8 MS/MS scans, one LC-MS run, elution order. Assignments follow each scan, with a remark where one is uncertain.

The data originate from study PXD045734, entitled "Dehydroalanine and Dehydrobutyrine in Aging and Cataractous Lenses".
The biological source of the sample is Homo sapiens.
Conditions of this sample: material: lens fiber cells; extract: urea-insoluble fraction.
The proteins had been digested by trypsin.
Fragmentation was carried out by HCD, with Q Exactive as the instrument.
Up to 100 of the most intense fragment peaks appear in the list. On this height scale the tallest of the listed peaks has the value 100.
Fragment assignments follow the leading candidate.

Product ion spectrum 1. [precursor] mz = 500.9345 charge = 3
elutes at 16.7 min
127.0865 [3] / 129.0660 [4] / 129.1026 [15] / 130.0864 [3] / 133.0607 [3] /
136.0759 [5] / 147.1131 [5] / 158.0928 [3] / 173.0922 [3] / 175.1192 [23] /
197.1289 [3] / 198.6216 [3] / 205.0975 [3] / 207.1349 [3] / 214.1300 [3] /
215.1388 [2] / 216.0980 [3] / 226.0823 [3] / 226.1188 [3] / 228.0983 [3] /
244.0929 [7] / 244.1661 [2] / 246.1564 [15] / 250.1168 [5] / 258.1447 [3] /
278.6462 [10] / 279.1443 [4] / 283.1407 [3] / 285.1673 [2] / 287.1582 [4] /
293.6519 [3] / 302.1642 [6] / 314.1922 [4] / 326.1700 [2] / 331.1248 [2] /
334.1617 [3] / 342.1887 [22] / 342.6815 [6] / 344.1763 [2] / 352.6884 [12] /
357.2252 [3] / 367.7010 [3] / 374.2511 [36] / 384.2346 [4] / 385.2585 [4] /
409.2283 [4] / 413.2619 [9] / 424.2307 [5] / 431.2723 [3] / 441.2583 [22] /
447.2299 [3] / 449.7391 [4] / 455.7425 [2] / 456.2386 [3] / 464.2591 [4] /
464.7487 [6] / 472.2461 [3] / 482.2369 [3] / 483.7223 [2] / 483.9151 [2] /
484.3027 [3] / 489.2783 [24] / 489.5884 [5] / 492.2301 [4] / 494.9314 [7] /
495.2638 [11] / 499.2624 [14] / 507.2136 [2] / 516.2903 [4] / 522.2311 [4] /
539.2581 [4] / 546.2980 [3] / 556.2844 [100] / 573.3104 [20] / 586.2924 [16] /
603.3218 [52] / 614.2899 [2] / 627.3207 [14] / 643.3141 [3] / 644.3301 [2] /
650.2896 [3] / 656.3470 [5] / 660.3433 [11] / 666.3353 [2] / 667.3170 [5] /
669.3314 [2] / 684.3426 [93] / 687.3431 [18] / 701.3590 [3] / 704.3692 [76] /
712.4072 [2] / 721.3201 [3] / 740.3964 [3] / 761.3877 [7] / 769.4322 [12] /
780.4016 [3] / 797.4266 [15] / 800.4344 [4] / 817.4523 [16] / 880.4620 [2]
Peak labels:
- 556.2844: b4+
- 684.3426: b5+
- 704.3692: y6+
- 603.3218: y5+
- 374.2511: y3+
- 489.2783: y4+
- 175.1192: y1+
- 441.2583: b3+
- 342.1887: b2+
- 687.3431: y6-NH3+
- 817.4523: y7+
- 586.2924: y5-NH3+
- 797.4266: b6+
- 246.1564: y2+
- 769.4322: a6+
- 352.6884: y6++
- 495.2638: precursor-NH3+++
- 278.6462: b4++
- 413.2619: a3+
- 494.9314: precursor-H2O+++
- 244.0929: int. DQ
- 302.1642: y5++
- 464.7487: y8-NH3++
- 656.3470: a5+
- 424.2307: b3-NH3+
- 667.3170: b5-NH3+
- 409.2283: y7++
- 800.4344: y7-NH3+
- 464.2591: y8-H2O++
- 539.2581: b4-NH3+
- 449.7391: b7++
- 314.1922: a2+
- 197.1289: int. LT-H2O
- 334.1617: b5-NH3++
- 214.1300: b1+
- 780.4016: b6-NH3+
- 216.0980: int. TN
- 357.2252: y3-NH3+
- 158.0928: y1-NH3+
- 293.6519: y5-NH3++
- 880.4620: b7-H2O+
- 644.3301: y11++
- 215.1388: int. LT
- 666.3353: b5-H2O+
- 344.1763: y6-NH3++
- 331.1248: int. TND
Best candidate: (cam)-RQVDQLTNDKAR (highly likely)

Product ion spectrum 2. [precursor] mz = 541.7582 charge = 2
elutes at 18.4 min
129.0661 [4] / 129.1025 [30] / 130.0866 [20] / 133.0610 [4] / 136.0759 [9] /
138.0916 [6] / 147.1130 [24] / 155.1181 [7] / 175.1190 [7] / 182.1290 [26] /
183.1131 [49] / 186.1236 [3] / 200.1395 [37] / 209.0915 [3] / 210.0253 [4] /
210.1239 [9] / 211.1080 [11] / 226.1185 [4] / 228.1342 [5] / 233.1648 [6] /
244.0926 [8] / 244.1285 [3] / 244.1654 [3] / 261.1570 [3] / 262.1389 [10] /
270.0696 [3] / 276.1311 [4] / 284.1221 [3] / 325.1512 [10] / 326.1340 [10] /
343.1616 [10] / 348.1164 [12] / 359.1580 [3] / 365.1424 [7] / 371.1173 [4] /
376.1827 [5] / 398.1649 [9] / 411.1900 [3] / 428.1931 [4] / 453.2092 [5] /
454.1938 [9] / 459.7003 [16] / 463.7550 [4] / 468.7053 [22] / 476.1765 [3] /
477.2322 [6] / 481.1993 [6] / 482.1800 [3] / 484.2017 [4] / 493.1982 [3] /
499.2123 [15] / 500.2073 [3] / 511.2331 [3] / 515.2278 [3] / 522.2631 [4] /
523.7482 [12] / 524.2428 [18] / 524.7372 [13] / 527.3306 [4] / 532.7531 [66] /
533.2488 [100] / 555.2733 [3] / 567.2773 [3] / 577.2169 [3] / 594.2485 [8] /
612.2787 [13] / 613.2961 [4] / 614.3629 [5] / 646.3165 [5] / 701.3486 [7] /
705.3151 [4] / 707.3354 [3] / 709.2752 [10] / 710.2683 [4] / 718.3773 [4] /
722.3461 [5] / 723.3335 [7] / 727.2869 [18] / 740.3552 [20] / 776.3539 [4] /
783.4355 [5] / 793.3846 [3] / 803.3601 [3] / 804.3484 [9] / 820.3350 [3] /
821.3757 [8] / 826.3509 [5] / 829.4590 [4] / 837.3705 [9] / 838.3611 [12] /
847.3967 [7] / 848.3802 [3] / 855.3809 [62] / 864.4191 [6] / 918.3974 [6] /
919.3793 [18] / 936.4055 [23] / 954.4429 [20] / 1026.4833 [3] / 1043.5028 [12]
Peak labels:
- 533.2488: precursor-NH3++
- 532.7531: precursor-H2O++
- 855.3809: y7+
- 200.1395: a2+
- 129.1025: y1-H2O+
- 147.1130: y1+
- 936.4055: b8+
- 954.4429: y8+
- 130.0866: y1-NH3+
- 919.3793: b8-NH3+
- 838.3611: y7-NH3+
- 348.1164: b3-NH3+
- 211.1080: b2-NH3+
- 262.1389: y2+
- 837.3705: y7-H2O+
- 210.1239: b2-H2O+
- 804.3484: b7-NH3+
- 821.3757: b7+
- 701.3486: y6-NH3+
- 365.1424: b3+
- 918.3974: b8-H2O+
- 477.2322: y4+
- 228.1342: b2+
- 376.1827: y3+
- 718.3773: y6+
- 428.1931: y7++
- 359.1580: y3-NH3+
- 707.3354: b6+
- 803.3601: b7-H2O+
- 476.1765: b4-NH3+
- 793.3846: a7+
- 493.1982: b4+
- 244.1285: y2-H2O+
Best candidate: QVDQLTNDK and a sodium ion in place of a proton (+21.982 Da), position not fixed by the fragments (highly likely)

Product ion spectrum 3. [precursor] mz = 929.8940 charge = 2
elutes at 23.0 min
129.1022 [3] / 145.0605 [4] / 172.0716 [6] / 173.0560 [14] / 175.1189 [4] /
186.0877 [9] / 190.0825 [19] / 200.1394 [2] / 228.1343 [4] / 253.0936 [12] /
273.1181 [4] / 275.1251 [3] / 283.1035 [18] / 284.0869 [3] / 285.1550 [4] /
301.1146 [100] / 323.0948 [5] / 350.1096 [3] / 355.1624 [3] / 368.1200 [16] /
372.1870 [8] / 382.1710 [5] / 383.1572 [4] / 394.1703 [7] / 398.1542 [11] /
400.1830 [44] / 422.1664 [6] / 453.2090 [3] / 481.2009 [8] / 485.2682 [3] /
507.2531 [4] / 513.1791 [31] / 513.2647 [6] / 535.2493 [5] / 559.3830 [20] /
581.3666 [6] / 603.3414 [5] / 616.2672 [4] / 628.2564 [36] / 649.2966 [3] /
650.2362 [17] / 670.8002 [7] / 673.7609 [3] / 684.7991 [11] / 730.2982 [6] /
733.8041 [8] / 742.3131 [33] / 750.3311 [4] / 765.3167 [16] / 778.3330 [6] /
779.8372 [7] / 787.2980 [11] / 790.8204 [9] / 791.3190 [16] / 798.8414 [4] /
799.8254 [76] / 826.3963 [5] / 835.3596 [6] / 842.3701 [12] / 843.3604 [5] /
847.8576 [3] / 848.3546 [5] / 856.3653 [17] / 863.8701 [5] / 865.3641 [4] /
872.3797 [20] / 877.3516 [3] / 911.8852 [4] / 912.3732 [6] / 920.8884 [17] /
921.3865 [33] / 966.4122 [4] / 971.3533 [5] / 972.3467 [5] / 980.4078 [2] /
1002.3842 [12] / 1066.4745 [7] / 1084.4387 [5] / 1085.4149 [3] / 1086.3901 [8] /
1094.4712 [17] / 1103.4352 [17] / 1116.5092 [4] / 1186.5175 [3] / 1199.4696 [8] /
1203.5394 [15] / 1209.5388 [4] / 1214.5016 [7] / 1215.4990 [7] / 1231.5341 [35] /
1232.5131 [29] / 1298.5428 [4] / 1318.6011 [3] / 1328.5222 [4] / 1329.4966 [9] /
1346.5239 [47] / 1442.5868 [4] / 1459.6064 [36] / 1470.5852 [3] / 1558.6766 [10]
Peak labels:
- 301.1146: b3+
- 799.8254: b14++
- 1346.5239: y11+
- 400.1830: b4+
- 628.2564: y5+
- 1459.6064: y12+
- 1231.5341: b11+
- 921.3865: precursor-NH3++
- 742.3131: b13++
- 872.3797: y15++
- 283.1035: b3-H2O+
- 1094.4712: b10+
- 856.3653: b15++
- 920.8884: precursor-H2O++
- 368.1200: int. HDD
- 765.3167: y6+
- 791.3190: b14-NH3++
- 1203.5394: a11+
- 173.0560: b2+
- 253.0936: int. HD
- 684.7991: b12++
- 1558.6766: y13+
- 186.0877: int. GQ
- 1329.4966: y11-NH3+
- 790.8204: b14-H2O++
- 733.8041: b13-NH3++
- 372.1870: a4+
- 481.2009: int. HDDL
- 1066.4745: a10+
- 779.8372: y13++
- 1215.4990: b11-NH3+ 13C
- 1214.5016: b11-NH3+
- 778.3330: b7+
- 513.2647: b5+
- 835.3596: y14-NH3++
- 848.3546: b15-NH3++ 13C
- 863.8701: y15-NH3++
- 382.1710: b4-H2O+
- 145.0605: a2+
- 1442.5868: y12-NH3+
- 285.1550: int. GQV
- 966.4122: b9+
- 616.2672: b11++
- 273.1181: a3+
- 383.1572: b4-NH3+
- 228.1343: int. QV
- 1328.5222: y11-H2O+
- 284.0869: b3-NH3+
- 485.2682: a5+
- 847.8576: b15-NH3++
- 275.1251: int. HH
- 673.7609: y11++
- 200.1394: int. QV-CO
- 980.4078: y8+
Best candidate: DGQVINETSQHHDDLE + a sodium ion in place of a proton (+21.982 Da) (site open) (highly likely)

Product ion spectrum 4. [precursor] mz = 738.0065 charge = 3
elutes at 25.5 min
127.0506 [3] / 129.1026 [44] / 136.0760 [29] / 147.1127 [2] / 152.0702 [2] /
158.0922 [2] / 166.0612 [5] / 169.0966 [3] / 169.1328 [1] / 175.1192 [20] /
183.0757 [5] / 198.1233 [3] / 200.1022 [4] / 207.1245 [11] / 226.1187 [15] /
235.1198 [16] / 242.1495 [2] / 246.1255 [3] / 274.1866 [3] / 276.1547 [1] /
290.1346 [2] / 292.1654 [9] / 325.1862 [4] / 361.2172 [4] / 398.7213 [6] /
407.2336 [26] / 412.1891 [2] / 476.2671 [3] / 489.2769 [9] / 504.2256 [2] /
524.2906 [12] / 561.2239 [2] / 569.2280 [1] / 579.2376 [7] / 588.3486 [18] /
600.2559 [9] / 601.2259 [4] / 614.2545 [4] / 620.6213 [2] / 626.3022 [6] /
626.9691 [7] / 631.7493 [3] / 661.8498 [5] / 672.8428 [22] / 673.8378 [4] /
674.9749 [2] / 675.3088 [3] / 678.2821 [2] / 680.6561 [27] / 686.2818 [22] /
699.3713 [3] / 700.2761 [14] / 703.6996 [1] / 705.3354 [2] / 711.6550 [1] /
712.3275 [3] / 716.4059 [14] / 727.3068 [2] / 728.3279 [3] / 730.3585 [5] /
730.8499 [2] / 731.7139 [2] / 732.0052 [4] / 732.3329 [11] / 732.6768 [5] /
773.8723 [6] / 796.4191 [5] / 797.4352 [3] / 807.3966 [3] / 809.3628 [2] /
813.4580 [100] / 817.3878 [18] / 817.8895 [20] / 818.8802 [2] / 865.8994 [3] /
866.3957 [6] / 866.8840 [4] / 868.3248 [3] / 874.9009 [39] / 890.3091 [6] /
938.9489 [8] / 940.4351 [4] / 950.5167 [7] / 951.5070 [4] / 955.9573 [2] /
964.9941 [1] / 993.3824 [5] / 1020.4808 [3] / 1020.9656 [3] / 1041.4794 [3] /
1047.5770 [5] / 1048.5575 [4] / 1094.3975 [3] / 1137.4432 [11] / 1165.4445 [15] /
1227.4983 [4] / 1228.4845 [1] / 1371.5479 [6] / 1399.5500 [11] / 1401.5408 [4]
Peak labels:
- 813.4580: y7+
- 874.9009: y16++
- 136.0760: Imm-Y
- 680.6561: y18+++
- 407.2336: y7++
- 175.1192: y1+
- 817.8895: y15++ 13C
- 817.3878: y15++
- 588.3486: y5+
- 235.1198: int. PH
- 1165.4445: b11+
- 226.1187: int. PQ
- 716.4059: y6+
- 700.2761: b13++
- 524.2906: y9++
- 1399.5500: b13+
- 207.1245: int. PH-CO
- 732.3329: precursor-NH3+++
- 1137.4432: a11+
- 292.1654: int. YK
- 489.2769: y4+
- 938.9489: y17++
- 950.5167: y8+
- 579.2376: b5+
- 1371.5479: a13+
- 626.3022: y17+++
- 890.3091: b8+
- 398.7213: y7-NH3++
- 773.8723: y14++
- 866.3957: y16-NH3++
- 1047.5770: y9+
- 661.8498: y12++
- 730.3585: y13++
- 796.4191: y7-NH3+
- 325.1862: int. PQV
- 361.2172: y3+
- 732.0052: precursor-H2O+++
- 699.3713: y6-NH3+
- 1020.4808: y18++
- 865.8994: y16-H2O++
- 1094.3975: b10+
- 631.7493: b12++
- 169.0966: int. AP
- 198.1233: int. PQ-CO
- 274.1866: y2+
- 158.0922: y1-NH3+
- 561.2239: b5-H2O+
Best candidate: GDYKDSSDFGAPHPQVQSVR, carrying a sodium ion in place of a proton (+21.982 Da) at an undetermined site (highly likely)

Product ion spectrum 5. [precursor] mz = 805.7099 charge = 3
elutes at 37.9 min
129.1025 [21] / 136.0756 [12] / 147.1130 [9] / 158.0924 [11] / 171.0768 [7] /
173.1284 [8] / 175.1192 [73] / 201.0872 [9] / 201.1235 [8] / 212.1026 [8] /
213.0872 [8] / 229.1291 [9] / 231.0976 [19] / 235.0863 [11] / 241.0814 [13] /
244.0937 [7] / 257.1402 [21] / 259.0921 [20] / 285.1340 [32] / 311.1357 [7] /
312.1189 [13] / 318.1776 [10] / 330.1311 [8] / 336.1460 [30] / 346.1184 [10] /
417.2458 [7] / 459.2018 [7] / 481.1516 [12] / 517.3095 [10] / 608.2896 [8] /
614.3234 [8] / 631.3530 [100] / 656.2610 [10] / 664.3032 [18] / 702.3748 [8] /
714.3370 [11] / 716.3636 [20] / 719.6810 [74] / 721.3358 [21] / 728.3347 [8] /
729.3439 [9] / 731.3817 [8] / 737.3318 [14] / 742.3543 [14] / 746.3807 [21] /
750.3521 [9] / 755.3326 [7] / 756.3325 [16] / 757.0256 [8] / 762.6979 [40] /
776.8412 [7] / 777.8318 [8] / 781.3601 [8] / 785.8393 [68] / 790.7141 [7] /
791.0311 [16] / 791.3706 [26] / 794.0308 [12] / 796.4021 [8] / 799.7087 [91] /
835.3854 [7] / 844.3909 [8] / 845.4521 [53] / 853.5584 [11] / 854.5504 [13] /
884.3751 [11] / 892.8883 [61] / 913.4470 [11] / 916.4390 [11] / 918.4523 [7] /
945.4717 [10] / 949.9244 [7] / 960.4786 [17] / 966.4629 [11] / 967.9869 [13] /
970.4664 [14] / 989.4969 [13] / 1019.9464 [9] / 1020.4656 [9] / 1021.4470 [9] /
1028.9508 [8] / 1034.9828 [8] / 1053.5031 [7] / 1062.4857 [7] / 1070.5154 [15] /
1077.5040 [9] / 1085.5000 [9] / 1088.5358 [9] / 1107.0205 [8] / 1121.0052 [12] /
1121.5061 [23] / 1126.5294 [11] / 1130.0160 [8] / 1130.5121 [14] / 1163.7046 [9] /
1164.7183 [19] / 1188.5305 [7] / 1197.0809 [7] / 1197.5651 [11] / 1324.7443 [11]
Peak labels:
- 631.3530: y6+
- 799.7087: precursor-H2O+++
- 719.6810: y19+++
- 175.1192: y1+
- 785.8393: b13++
- 892.8883: b15++
- 845.4521: y8+
- 762.6979: y20+++
- 1121.5061: b20++ 13C
- 746.3807: y7+
- 259.0921: b2+
- 231.0976: a2+
- 664.3032: b11++
- 960.4786: y9+
- 1070.5154: y10-H2O+
- 241.0814: b2-H2O+
- 967.9869: y17++
- 312.1189: b3-H2O+
- 1121.0052: b20++
- 481.1516: b4+
- 884.3751: b15-NH3++
- 158.0924: y1-NH3+
- 517.3095: y5+
- 729.3439: y7-NH3+
- 201.0872: int. EA
- 1085.5000: b19++
- 229.1291: y2-NH3+
- 1019.9464: b18-H2O++
- 1088.5358: y10+
- 728.3347: b12++
- 330.1311: b3+
- 1028.9508: b18++
- 201.1235: int. SL
- 614.3234: y6-NH3+
- 173.1284: int. SL-CO
- 1034.9828: y18-NH3++
- 776.8412: b13-H2O++
- 244.0937: int. QD
- 949.9244: b16++
- 835.3854: b14++
Best candidate: EEAENTLQSFRQDVDNASLAR with a sodium ion in place of a proton (+21.982 Da); the site is not settled (highly likely)

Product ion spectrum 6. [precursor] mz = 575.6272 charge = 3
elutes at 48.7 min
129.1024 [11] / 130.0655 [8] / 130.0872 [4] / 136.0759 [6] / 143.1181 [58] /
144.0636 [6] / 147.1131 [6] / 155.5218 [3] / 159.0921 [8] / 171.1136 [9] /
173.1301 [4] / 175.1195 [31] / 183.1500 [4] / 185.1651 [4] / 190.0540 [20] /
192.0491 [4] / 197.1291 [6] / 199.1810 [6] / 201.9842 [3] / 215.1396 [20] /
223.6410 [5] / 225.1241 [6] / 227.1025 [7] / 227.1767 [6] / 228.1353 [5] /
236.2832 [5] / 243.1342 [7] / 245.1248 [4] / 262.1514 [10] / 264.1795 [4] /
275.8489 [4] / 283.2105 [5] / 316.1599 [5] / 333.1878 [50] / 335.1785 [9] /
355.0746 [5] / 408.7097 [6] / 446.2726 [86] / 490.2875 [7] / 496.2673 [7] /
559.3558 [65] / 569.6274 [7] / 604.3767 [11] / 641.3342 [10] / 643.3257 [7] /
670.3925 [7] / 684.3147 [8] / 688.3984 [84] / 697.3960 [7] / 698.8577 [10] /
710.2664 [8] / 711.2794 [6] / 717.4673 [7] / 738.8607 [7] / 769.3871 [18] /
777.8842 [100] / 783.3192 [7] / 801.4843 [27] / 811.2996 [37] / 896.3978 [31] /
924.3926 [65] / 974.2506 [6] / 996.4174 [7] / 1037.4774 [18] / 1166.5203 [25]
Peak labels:
- 777.8842: y14++
- 446.2726: y4+
- 688.3984: y6+
- 924.3926: b9+
- 559.3558: y5+
- 143.1181: a2+
- 333.1878: y3+
- 811.2996: b8+
- 896.3978: a9+
- 175.1195: y1+
- 801.4843: y7+
- 1166.5203: b11+
- 215.1396: int. TL
- 1037.4774: b10+
- 698.8577: y12++
- 641.3342: y11++
- 262.1514: y2+
- 171.1136: b2+
- 710.2664: b7+
- 243.1342: int. IE
- 783.3192: a8+
- 569.6274: precursor-H2O+++
- 670.3925: y6-H2O+
- 199.1810: int. LI-CO
- 227.1767: int. LI
- 225.1241: int. IE-H2O
- 197.1291: int. TL-H2O
- 228.1353: b3+
- 223.6410: y4++
- 316.1599: y3-NH3+
- 245.1248: y2-NH3+
Best candidate: GLGTDEDTLIEILASR plus a sodium ion in place of a proton (+21.982 Da), site not determined (highly likely)

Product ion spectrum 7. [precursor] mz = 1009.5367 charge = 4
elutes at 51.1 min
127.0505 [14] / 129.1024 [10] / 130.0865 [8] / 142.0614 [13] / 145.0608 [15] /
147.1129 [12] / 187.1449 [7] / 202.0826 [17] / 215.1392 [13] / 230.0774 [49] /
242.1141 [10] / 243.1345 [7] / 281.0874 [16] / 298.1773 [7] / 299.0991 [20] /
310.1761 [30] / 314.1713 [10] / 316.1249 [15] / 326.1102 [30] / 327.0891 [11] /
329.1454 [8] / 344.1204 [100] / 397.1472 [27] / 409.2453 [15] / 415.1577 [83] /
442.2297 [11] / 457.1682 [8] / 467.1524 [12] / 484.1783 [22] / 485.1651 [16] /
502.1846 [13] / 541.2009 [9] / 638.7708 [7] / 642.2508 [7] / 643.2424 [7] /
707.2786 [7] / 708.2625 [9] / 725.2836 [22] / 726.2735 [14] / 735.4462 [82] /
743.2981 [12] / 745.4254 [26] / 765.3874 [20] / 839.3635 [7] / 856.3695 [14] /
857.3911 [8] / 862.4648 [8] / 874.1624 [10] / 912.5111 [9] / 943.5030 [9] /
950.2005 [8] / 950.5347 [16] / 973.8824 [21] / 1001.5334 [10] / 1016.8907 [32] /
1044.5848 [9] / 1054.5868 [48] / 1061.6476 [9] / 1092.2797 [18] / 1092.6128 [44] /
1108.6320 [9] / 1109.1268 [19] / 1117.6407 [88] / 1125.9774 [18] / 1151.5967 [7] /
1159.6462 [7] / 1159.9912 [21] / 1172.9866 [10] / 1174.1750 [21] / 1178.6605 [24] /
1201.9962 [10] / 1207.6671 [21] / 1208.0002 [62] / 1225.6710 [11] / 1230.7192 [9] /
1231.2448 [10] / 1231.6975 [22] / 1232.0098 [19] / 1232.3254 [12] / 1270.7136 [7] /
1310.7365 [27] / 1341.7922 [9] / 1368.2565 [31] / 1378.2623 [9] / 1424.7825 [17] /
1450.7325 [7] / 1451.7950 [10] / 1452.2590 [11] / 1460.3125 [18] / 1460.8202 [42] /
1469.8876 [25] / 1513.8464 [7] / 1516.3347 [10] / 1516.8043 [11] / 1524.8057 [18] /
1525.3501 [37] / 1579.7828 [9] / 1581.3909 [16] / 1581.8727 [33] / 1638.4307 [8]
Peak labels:
- 344.1204: b3+
- 1117.6407: y19++
- 415.1577: b4+
- 735.4462: y12++
- 1208.0002: y32+++ 13C
- 230.0774: b2+
- 1054.5868: y27+++
- 1092.6128: y28+++ 13C
- 1460.8202: y25++ 13C
- 1016.8907: y26+++
- 1368.2565: y23++
- 310.1761: y2+
- 326.1102: b3-H2O+
- 1310.7365: y22++
- 397.1472: b4-H2O+
- 745.4254: y19+++
- 1469.8876: y12+
- 1178.6605: y31+++
- 484.1783: b5-H2O+
- 973.8824: y25+++
- 1207.6671: y32+++
- 1174.1750: y20++
- 1109.1268: y19-NH3++
- 1092.2797: y28+++
- 1460.3125: y25++
- 1125.9774: y29+++
- 202.0826: a2+
- 1424.7825: y24++
- 950.5347: y24+++ 13C
- 485.1651: b5-NH3+
- 1581.3909: y27++
- 145.0608: a1+
- 409.2453: y3+
- 316.1249: a3+
- 856.3695: b9-H2O+
- 502.1846: b5+
- 215.1392: int. TL
- 147.1129: y1+
- 743.2981: b8-H2O+
- 327.0891: b3-NH3+
- 442.2297: int. PTDK
- 314.1713: int. LEA
- 874.1624: y22+++
- 1451.7950: y25-NH3++
- 129.1024: y1-H2O+
- 1516.3347: y26-NH3++
- 1341.7922: y11+
- 1230.7192: y21++
- 1108.6320: y19-H2O++
- 912.5111: y23+++
- 541.2009: b6-H2O+
- 862.4648: y7+
- 950.2005: y24+++
- 130.0865: y1-NH3+
- 243.1345: int. LE
- 642.2508: b7-H2O+
- 1159.6462: y30+++
- 187.1449: int. TL-CO
Best candidate: (cam)-DGNASGTTLLEALDC(cam)ILPPTRPTDKPLRLPLQDVYK (more likely than not)

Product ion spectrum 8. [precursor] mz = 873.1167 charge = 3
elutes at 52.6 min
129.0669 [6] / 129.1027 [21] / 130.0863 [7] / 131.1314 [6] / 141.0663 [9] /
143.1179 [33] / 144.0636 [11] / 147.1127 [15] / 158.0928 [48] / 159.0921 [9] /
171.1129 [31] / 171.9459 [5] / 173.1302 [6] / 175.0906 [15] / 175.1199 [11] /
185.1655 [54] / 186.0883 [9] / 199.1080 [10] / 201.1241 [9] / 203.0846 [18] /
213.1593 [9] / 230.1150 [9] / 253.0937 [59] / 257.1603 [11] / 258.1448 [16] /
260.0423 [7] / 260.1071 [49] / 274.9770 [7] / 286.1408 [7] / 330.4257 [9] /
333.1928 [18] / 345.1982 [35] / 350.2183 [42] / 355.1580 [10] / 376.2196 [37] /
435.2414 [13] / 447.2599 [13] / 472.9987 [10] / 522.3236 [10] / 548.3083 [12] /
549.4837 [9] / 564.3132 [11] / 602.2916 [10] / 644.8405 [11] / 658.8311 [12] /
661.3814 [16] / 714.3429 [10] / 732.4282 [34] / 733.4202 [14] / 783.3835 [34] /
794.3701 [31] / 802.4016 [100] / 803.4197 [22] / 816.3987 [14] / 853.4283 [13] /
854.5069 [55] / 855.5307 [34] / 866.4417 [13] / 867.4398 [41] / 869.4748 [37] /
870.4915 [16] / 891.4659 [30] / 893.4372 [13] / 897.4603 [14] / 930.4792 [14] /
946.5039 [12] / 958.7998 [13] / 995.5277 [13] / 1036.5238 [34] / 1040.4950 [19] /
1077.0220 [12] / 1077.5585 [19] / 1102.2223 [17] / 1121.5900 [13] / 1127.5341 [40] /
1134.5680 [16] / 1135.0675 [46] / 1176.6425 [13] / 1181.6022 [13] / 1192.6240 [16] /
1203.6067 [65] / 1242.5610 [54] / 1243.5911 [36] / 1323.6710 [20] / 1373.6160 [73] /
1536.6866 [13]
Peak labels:
- 802.4016: y22+++
- 185.1655: a2+
- 350.2183: b3+
- 867.4398: precursor-NH3+++
- 869.4748: y8+
- 376.2196: y3+
- 783.3835: b7+
- 732.4282: y7+
- 129.1027: y1-H2O+
- 258.1448: y2-NH3+
- 661.3814: y6+
- 1134.5680: y21++
- 147.1127: y1+
- 816.3987: b15-H2O++
- 995.5277: b9+
- 1121.5900: b21++
- 447.2599: y4+
- 435.2414: y8++
- 946.5039: y18++
- 548.3083: y5+
- 658.8311: b12++
- 257.1603: y2-H2O+
- 602.2916: b11++
- 213.1593: b2+
- 130.0863: y1-NH3+
Best candidate: VIHDNFGIVEGLMTTVHAITATQK and a sodium ion in place of a proton (+21.982 Da), position not fixed by the fragments (highly likely)